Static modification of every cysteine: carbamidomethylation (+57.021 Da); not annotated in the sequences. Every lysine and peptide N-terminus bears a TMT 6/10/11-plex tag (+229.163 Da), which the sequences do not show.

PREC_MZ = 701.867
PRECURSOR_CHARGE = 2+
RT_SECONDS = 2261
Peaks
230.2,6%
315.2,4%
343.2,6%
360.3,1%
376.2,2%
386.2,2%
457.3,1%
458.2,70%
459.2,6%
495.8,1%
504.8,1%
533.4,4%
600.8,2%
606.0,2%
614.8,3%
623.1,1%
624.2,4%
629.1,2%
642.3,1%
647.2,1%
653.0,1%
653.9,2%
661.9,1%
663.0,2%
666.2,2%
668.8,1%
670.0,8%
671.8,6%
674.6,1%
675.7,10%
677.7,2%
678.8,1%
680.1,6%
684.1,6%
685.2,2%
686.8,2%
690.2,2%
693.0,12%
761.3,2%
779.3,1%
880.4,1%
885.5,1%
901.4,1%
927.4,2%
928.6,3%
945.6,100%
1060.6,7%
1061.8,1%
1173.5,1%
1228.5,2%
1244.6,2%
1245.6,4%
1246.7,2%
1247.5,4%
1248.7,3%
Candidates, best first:
#1 IDPSHTQGYR: confident, 99%
PTMs: only the fixed ones
Chemical formula: C58[13C]4H96N17[15N]O19
Theoretical neutral mass: 1401.7204 Da
Bonds covered: 4 of 9
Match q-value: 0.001
Source protein: Interleukin-6 receptor subunit beta (IL6ST, P40189)
Location: 336-345
Species: Homo sapiens
Measured neutral mass: 1401.719 Da
Order taken from the database: P3-G8
Explained peaks: 945.6 -> y8 | 1060.6 -> y9 | 343.2 -> b1 | 458.2 -> b2 | 533.4 -> b8 2+ | 1228.5 -> b9 | 927.4 -> y8-H2O | 315.2 -> a1 | 693.0 -> precursor-H2O 2+ | 459.2 -> b2 M+1

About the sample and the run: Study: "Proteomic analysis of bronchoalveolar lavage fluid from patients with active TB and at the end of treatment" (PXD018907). The sample is from Homo sapiens. Proteolysis: trypsin. Tandem mass spectra were obtained on Orbitrap Fusion Lumos by means of CID fragmentation. MS2 resolution: low (0.5 m/z tolerance).